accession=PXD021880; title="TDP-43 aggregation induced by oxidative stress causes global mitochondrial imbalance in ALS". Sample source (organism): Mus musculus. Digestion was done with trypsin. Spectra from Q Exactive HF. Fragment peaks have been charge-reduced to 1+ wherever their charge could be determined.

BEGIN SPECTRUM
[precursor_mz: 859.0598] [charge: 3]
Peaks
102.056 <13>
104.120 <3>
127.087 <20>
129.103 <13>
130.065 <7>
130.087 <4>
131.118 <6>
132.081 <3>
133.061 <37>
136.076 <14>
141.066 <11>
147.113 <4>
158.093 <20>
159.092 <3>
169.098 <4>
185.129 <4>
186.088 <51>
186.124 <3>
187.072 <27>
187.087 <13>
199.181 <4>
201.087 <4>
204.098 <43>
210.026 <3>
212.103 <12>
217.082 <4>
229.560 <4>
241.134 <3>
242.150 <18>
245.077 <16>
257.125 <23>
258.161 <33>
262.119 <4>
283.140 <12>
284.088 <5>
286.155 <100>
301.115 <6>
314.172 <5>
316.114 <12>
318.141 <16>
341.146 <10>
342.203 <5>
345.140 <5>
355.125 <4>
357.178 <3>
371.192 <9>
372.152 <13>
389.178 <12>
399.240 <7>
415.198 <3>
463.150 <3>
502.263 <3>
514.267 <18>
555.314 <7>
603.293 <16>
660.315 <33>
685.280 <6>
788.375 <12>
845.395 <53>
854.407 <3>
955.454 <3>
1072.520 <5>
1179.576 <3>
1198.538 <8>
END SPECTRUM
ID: LQEALDAEM[Oxidation]LEDEAGVGGAGPGGAC[Propionamide]K (35%)
Observed mass: 2574.158 Da
Matched peaks: [(147.113, "y1"), (603.293, "y6"), (660.315, "y7"), (788.375, "y9"), (845.395, "y10"), (1072.520, "y13"), (242.150, "b2"), (371.192, "b3"), (555.314, "b5"), (129.103, "y1-H2O"), (130.087, "y1-NH3"), (102.056, "imm. E")]